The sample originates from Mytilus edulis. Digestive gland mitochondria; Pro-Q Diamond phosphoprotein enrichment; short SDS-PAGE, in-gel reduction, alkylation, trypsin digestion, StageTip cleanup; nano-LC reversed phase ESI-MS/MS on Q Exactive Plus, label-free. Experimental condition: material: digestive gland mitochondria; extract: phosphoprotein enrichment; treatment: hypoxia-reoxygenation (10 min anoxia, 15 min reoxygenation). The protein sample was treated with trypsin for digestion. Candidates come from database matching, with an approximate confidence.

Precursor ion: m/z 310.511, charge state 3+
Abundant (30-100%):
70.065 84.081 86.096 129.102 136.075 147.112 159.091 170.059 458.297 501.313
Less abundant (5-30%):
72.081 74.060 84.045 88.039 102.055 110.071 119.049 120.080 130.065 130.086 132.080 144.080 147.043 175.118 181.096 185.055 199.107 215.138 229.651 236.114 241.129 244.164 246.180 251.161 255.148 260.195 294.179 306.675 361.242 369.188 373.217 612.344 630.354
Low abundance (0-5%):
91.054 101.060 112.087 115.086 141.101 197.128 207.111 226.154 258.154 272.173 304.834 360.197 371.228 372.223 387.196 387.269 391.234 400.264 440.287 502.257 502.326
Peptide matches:
- WLETRPK (0.99)
PTMs: none | Molecular formula: C43H68N12O11 | Theoretical neutral mass: 928.5131 Da | Bonds covered: 6 of 6 | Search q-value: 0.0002 | Observed mass: 928.511 Da | Order not fixed by the main ion series: none
Peak annotations: [(70.065, "immonium P"), (74.060, "y1 2+"), (84.045, "immonium E-H2O"), (84.081, "immonium K-NH3"), (86.096, "immonium L/I"), (102.055, "immonium E"), (112.087, "immonium R-NH3"), (129.102, "y1-H2O"), (130.086, "y1-NH3"), (147.112, "y1"), (159.091, "immonium W"), (226.154, "y2-H2O"), (244.164, "y2"), (251.161, "y4 2+"), (272.173, "a2"), (304.834, "parent-NH3 3+"), (306.675, "y5-H2O 2+"), (369.188, "internal-ETR-H2O"), (372.223, "y6 2+"), (387.196, "internal-ETR"), (400.264, "y3"), (501.313, "y4"), (612.344, "y5-H2O"), (630.354, "y5")]